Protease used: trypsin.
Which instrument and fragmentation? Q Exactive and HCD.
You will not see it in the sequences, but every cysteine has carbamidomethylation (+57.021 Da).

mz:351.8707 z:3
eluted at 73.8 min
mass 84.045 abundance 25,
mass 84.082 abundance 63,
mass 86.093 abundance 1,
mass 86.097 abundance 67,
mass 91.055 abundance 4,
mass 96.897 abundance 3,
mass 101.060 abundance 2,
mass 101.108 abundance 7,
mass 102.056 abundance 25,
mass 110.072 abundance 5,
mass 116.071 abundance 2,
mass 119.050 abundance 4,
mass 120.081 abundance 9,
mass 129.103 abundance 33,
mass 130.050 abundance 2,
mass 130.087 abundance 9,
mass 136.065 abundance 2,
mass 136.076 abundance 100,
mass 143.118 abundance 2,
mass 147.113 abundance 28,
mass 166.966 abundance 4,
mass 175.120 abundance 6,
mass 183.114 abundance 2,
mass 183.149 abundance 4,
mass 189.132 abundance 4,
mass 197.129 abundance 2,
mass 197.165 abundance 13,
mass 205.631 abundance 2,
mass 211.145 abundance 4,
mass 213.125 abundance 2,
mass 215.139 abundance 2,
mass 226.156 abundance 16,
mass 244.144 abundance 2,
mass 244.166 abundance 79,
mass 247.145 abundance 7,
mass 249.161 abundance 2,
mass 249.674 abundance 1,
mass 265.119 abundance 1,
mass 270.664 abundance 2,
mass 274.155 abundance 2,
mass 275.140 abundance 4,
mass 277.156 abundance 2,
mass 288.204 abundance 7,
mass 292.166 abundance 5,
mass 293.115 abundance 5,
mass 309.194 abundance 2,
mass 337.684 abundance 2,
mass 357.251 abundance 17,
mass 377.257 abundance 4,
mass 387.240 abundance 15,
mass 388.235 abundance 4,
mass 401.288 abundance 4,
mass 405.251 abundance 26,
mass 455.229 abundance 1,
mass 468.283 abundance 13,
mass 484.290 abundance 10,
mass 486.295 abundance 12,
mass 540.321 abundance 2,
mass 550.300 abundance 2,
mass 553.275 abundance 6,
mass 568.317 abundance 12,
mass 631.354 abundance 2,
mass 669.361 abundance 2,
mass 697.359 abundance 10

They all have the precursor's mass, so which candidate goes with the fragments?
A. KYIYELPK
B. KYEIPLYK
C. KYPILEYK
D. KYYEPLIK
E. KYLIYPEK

Option A, KYIYELPK. A count of matched b and y ions gives 8 for A, 3 for B, 2 for C, 3 for D and 3 for E.

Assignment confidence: secure
Fragment matches:
  136.076 imm Y
  244.166 y2
  86.097 imm L/I
  84.082 imm K-NH3
  129.103 y1-H2O
  147.113 y1
  405.251 b3
  102.056 imm E
  84.045 imm E-H2O
  357.251 y3
  226.156 y2-H2O
  387.240 b3-H2O
  468.283 y4-H2O
  486.295 y4
  568.317 b4
  697.359 b5
  130.087 y1-NH3
  101.108 a1
  292.166 b2
  293.115 YE internal
  275.140 b2-NH3
  211.145 LP internal
  183.149 LP-CO internal
  377.257 a3
  669.361 a5
  249.161 YI-CO internal
  274.155 b2-H2O
  550.300 b4-H2O
  277.156 YI internal
  540.321 a4
  265.119 YE-CO internal